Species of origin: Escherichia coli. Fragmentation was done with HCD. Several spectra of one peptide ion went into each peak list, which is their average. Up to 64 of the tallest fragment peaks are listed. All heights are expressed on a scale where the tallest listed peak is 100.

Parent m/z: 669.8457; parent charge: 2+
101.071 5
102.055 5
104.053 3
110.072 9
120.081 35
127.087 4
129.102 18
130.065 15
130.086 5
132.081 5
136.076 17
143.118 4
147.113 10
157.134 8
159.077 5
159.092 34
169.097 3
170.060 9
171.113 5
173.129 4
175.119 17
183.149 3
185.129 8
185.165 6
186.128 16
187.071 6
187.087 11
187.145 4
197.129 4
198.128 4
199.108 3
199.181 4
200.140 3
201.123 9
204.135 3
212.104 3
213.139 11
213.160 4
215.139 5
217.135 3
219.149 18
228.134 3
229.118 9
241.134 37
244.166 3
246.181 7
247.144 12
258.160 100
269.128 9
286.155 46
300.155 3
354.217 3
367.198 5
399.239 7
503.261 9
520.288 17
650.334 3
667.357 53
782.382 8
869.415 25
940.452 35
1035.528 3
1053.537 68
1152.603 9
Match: WVLASDFPFTR
Confidence: 99%
Chemical formula: C65H91N15O16
Theoretical neutral mass: 1337.6768 Da
Explained intensity: 61%
Species: Escherichia coli
Order not fixed by the main ion series: P8-T10
Matched peaks: 258.160 a(2), 1053.537 y(9), 667.357 y(5), 286.155 b(2), 120.081 imm(F), 940.452 y(8), 159.092 imm(W), 869.415 y(7), 175.119 y(1), 520.288 y(4), 1152.603 y(10), 503.261 y(4)-NH3, 782.382 y(6), 157.134 int. LA-CO, 185.129 int. LA, 399.239 b(3), 185.165 int. VL-CO, 159.077 int. AS, 213.160 int. VL, 650.334 y(5)-NH3, 1035.528 y(9)-H2O